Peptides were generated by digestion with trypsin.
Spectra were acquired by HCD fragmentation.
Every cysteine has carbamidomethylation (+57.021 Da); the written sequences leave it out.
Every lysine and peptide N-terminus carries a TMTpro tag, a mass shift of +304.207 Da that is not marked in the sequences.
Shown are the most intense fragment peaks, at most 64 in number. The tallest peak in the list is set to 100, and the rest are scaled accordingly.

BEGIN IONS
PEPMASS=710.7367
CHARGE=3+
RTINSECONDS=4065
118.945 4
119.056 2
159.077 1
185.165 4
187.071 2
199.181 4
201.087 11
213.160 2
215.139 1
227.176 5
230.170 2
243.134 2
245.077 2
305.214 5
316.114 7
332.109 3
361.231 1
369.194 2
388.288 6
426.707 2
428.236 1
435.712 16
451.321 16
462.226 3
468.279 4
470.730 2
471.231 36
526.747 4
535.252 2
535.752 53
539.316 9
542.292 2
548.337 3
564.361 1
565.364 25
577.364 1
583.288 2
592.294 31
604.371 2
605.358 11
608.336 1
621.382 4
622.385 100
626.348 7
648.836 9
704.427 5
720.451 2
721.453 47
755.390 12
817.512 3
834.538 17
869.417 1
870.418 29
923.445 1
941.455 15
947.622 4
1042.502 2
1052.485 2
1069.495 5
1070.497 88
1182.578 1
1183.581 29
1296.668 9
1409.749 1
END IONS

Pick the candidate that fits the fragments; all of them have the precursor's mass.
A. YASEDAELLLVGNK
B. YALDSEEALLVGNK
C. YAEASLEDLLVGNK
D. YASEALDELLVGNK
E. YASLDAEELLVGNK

YASEDAELLLVGNK, candidate A. How many b and y ions does each candidate match? 17 for A, 12 for B, 12 for C, 14 for D and 13 for E.

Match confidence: high, 99%
Explained peaks: 622.385: y3+, 1070.497: b7+, 721.453: y4+, 1183.581: b8+, 870.418: b5+, 565.364: y2+, 834.538: y5+, 451.321: y1+, 941.455: b6+, 755.390: b4+, 201.087: internal-AE, 605.358: y3-NH3+, 1296.668: b9+, 539.316: b2+, 316.114: internal-EDA, 626.348: b3+, 704.427: y4-NH3+, 227.176: internal-LL, 305.214: whole tag, 468.279: b1+, 185.165: internal-LV-CO, 199.181: internal-LL-CO, 947.622: y6+, 332.109: internal-SED, 817.512: y5-NH3+, 548.337: y2-NH3+, 213.160: internal-LV, 604.371: y3-H2O+, 1052.485: b7-H2O+, 245.077: internal-ED, 1042.502: a7+, 187.071: internal-DA, 243.134: internal-EL, 923.445: b6-H2O+, 1409.749: b10+, 608.336: b3-H2O+, 361.231: y4++, 215.139: internal-EL-CO, 159.077: internal-AS